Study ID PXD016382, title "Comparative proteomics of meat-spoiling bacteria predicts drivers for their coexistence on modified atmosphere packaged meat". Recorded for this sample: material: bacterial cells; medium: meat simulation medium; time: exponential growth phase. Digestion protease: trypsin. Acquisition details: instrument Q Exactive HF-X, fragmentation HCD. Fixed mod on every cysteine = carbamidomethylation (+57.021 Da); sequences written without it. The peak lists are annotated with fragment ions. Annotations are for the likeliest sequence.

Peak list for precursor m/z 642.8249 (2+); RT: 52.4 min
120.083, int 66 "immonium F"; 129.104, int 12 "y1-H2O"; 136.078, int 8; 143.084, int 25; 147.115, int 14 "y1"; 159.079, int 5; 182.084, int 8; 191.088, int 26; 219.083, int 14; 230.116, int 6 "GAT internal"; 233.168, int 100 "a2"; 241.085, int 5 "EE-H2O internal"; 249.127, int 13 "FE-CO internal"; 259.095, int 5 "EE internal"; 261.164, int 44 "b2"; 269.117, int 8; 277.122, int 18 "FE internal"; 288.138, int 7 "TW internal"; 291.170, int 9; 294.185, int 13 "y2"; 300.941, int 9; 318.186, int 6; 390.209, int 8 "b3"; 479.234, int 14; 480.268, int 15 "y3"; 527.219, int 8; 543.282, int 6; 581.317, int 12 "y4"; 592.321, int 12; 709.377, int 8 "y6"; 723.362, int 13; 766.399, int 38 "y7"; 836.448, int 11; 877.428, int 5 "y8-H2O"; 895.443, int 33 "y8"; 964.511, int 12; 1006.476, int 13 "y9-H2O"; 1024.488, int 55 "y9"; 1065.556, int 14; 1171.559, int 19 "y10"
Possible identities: {"IFEEGGATWFK": "high"}
Mods: none
Elemental formula: C62H85N13O17
Mass error: +12.9 ppm
Backbone bonds with an ion: 9 of 10
Protein: Arginine--tRNA ligase (argS, A0A2X0RJB0)
Taxon: Brochothrix thermosphacta
Neutral mass: 1283.635 Da
Probable second peptide in the scan: SMTGALMLGMSGK (2+, m/z 642.32): 219.083 = b2, 291.170 = y3, 479.234 = y5, 592.321 = y6, 723.362 = y7, 836.448 = y8, 964.511 = y10, 1065.556 = y11